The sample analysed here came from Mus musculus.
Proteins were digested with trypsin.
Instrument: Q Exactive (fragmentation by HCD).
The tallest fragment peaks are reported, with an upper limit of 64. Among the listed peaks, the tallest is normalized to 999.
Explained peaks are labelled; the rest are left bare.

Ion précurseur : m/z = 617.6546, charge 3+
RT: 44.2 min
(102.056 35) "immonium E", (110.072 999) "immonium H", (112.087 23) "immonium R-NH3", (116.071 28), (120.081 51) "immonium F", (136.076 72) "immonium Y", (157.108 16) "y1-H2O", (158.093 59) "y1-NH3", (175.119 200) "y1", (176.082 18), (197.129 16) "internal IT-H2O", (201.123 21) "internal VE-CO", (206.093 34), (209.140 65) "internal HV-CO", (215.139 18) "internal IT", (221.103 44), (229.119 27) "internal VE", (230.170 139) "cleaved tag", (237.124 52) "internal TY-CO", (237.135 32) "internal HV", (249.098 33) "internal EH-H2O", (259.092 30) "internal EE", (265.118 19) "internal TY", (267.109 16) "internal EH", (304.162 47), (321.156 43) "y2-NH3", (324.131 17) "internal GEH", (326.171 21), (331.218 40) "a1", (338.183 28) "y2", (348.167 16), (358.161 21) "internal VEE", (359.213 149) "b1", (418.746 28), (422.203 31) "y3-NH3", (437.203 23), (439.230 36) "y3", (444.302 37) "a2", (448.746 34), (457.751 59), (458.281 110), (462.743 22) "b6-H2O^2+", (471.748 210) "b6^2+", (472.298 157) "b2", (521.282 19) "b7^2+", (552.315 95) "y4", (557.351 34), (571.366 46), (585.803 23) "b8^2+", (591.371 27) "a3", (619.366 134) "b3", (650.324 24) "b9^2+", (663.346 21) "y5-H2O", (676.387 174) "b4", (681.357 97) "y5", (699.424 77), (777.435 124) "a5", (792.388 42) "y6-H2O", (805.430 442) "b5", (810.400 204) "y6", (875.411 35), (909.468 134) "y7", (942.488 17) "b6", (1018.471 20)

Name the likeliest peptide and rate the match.
1. [TMT6plex]-ELFGEHVEEITYR | 99%

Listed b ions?
b1, b2, b3, b4, b5, b6, b7, b8 and b9.

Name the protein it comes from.
Nuclear prelamin A recognition factor (Narf, Q9CYQ7), residues 315 to 327.

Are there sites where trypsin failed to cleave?
Zero missed sites.

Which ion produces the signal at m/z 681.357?
For m/z 681.357, the assignment is y5: the last 5 residues (EITYR), charge 1+.